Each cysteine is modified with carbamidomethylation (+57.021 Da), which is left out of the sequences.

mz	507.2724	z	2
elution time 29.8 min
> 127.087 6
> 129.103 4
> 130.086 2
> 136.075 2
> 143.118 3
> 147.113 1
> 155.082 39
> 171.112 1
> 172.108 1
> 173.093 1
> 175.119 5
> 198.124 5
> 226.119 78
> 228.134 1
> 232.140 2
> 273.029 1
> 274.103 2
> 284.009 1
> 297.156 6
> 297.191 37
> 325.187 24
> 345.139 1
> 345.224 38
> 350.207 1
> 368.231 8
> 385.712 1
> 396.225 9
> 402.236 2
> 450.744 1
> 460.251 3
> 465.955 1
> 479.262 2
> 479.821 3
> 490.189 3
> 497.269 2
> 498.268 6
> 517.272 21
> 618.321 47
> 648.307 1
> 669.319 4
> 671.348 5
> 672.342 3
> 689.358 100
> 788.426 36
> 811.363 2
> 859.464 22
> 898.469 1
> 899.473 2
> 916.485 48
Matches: {"PGAVATGDIGR": "confident"}
Formula: C42H72N14O15
Theoretical neutral mass: 1012.5302 Da
Precursor mass error: +0.1 ppm
Cleavages seen: 10 of 10
Protein: Large ribosomal subunit protein uL3m (MRPL3, P09001)
Residues: 240-250
Species: Homo sapiens
Precursor neutral mass: 1012.530 Da
Order taken from the database: none
Peak annotations:
mz,ion
127.09,a2
143.12,internal-AV-28
155.08,b2
171.11,internal-AV
173.09,internal-AT
175.12,y1
198.12,a3
226.12,b3
228.13,internal-GAV
232.14,y2
274.10,internal-TGD
297.19,a4
325.19,b4
345.14,internal-ATGD
345.22,y3
368.23,a5
385.71,y8-18(2+)
396.23,b5
460.25,y4
479.26,b6-18
497.27,b6
498.27,prec-18(2+)
517.27,y5
618.32,y6
669.32,b8
671.35,y7-18
689.36,y7
788.43,y8
859.46,y9
898.47,y10-18
916.49,y10

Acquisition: The sample was sourced from Homo sapiens. The protein sample was treated with trypsin for digestion. The spectra were recorded with HCD fragmentation.